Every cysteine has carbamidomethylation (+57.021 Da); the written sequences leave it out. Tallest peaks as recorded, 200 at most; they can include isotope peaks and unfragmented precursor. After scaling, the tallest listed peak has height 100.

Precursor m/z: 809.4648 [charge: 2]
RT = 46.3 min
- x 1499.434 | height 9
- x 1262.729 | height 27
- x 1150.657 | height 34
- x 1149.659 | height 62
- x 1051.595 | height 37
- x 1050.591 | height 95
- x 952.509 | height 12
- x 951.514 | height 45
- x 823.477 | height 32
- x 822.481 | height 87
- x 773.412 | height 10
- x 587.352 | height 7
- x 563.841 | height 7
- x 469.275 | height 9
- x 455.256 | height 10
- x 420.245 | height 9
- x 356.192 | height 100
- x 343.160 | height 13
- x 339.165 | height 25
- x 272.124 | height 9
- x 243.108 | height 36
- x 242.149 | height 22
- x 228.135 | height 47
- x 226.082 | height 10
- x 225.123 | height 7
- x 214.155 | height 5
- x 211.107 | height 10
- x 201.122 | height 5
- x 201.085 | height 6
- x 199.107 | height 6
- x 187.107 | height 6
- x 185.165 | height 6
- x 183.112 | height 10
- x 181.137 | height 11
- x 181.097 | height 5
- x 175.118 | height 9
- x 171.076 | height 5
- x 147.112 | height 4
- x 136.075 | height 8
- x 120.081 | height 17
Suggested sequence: VNAALVIQKYWR(cit)R
Probability: 0.25
Alternative assignments: VNAALVIQ(deam)KYWRR 0.25
Too few site-determining ions to place the modification firmly.
Fragment matches (first sequence): 356.19 b4; 1050.59 y7; 1149.66 y8; 1051.60 y7 M+1; 1150.66 y8 M+1; 1262.73 y9; 339.17 b4-NH3; 242.15 int IQ; 469.28 b5; 175.12 y1; 136.08 immonium Y; 214.16 int IQ-CO

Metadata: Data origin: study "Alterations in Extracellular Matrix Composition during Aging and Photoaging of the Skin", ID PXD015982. Sample species: Homo sapiens. Sample conditions: material: skin, inner arm (sun-protected). Enzyme: trypsin. Analysis was carried out on LTQ Orbitrap Velos.